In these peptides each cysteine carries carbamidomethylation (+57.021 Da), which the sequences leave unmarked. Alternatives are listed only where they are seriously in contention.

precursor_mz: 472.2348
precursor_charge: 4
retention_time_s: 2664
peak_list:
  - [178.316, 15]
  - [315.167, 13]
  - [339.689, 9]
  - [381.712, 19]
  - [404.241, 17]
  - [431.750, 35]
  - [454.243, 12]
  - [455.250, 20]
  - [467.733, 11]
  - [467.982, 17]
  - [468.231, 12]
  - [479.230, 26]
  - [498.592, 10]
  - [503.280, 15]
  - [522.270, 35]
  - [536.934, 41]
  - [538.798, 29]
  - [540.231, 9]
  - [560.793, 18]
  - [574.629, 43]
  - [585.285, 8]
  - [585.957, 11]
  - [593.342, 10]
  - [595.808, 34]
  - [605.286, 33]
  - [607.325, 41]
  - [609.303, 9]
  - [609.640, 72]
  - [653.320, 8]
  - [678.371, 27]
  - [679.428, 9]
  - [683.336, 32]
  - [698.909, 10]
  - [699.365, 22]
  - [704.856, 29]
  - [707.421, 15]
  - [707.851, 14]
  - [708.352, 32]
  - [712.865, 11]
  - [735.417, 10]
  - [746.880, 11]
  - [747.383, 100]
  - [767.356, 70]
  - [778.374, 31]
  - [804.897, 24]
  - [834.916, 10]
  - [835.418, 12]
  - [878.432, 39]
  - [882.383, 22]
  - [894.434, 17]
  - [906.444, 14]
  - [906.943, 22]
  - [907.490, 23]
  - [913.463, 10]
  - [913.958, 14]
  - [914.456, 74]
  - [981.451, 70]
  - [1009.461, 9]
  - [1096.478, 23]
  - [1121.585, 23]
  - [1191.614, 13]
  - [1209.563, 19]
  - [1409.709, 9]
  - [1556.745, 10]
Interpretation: NSIM[Oxidation]KCDVDIRKDLY
Posterior probability: 99%
Elemental formula: C79H132N22O27S2
Monoisotopic mass: 1884.9074 Da
Matched intensity: 63%
Cleavages seen: 14 of 14
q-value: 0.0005
Order not fixed by the main ion series: none
Fragment annotation: b(3)+ (315.167); z(5)++ (339.689); y(6)++ (404.241); precursor-H2O++++ (467.733); precursor-NH3++++ (467.982); precursor-NH3++++ 13C (468.231); c(4)+ (479.230); c(12)+++ (498.592); z(8)++ (503.280); z(4)+ (522.270); c(13)+++ (536.934); b(9)++ (540.231); z(9)++ (560.793); c(14)+++ (574.629); z(14)+++ (585.957); c(10)++ (605.286); c(5)+ (607.325); z(5)+ (678.371); c(11)++ (683.336); z(11)++ (704.856); y(11)++ (712.865); c(12)++ (747.383); c(6)+ (767.356); z(12)++ (778.374); c(13)++ (804.897); z(13)++ (834.916); z(13)++ 13C (835.418); z(14)++ (878.432); c(7)+ (882.383); z(7)+H+ (907.490); c(8)+ (981.451); c(9)+ (1096.478); z(9)+H+ (1121.585); c(10)+ (1209.563); z(11)+H+ (1409.709); z(12)+H+ (1556.745)

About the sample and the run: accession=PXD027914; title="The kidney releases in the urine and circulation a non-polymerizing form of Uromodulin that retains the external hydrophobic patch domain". Biological source: Homo sapiens. Experimental condition: method: Orbitrap Fusion Lumos, chymotrypsin digest, EThcD. The digesting enzyme was chymotrypsin. Fragment ions were generated by EThcD.